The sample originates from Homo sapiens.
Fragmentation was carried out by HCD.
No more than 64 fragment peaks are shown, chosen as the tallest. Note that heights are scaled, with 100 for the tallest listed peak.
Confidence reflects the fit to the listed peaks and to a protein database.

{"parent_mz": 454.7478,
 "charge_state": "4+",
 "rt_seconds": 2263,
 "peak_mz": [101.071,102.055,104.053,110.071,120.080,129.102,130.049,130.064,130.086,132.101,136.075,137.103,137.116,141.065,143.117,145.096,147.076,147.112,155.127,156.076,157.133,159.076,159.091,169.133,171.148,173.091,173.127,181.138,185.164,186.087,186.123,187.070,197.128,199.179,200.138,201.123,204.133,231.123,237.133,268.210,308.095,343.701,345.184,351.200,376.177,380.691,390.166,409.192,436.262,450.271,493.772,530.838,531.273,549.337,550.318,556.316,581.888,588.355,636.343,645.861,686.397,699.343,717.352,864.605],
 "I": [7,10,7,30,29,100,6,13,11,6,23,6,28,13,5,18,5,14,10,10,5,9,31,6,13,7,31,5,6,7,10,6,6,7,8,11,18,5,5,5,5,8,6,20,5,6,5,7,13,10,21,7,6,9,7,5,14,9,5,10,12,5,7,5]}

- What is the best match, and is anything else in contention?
  TAKTEWLDGKHVVFGK - 99%

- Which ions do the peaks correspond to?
  147.11 y1, 204.13 y2, 351.20 y3, 450.27 y4, 549.34 y5, 686.40 y6, 343.70 y6(2+), 436.26 y8(2+), 493.77 y9(2+), 550.32 y10(2+), 173.09 b2, 531.27 b5, 717.35 b6, 129.10 y1-H2O, 130.09 y1-NH3, 186.12 y2-H2O, 699.34 b6-H2O, 145.10 a2, 102.06 immonium E, 110.07 immonium H, 120.08 immonium F, 159.09 immonium W

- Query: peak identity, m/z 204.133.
  m/z 204.133 is assigned as y2, that is, the last 2 residues (GK), charge 1+.

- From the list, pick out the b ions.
  b2, b5 and b6.